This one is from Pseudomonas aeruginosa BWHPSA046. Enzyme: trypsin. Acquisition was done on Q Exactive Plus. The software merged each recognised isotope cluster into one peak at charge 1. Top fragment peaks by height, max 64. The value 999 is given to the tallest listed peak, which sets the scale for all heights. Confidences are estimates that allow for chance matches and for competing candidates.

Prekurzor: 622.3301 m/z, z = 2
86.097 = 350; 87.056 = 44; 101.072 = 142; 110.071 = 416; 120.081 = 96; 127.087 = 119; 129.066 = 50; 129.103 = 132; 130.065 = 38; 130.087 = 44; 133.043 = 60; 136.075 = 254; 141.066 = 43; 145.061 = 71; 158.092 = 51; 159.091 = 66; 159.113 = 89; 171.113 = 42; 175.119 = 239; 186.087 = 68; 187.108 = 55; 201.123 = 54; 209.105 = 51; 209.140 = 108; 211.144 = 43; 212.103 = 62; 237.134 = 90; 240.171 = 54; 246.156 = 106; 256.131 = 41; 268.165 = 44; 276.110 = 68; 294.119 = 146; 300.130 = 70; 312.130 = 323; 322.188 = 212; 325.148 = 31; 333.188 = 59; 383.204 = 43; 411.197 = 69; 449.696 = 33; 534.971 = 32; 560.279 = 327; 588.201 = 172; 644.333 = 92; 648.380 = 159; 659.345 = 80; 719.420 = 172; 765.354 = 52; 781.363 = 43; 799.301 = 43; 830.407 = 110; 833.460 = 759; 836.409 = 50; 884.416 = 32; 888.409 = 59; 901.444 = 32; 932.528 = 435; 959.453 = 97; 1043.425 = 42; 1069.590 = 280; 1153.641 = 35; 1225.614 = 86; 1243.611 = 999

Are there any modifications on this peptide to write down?
None to report.

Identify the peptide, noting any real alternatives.
  SSHVNAGGFVLR [99%]

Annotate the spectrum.
imm L/I = 86.10, imm N = 87.06, internal AG-CO = 101.07, imm H = 110.07, imm F = 120.08, internal AG = 129.07, y1-NH3 = 158.09, y1 = 175.12, internal NA = 186.09, internal HV-CO = 209.14, internal HV = 237.13, b3-H2O = 294.12, internal NAGG = 300.13, b3 = 312.13, a4 = 383.20, b4 = 411.20, y6 = 648.38, y7 = 719.42, y8 = 833.46, y9 = 932.53, y10 = 1069.59

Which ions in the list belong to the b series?
b3 and b4.